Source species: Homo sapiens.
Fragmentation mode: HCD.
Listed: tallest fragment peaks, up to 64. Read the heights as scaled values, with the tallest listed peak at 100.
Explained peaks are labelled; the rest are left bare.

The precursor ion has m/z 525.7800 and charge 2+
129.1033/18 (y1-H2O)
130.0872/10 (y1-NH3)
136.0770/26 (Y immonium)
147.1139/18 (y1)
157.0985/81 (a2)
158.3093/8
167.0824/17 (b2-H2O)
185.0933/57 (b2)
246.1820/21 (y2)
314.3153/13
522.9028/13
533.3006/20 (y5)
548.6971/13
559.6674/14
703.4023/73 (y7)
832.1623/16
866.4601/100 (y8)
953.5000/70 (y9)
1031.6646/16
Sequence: PSYGLSAEVK
ID confidence: confident, 99%
Lower-ranked matches: none in contention
Formula: C47H75N11O16
Theoretical neutral mass: 1049.5393 Da
Share of listed intensity explained: 85%
Backbone bonds with an ion: 6 of 9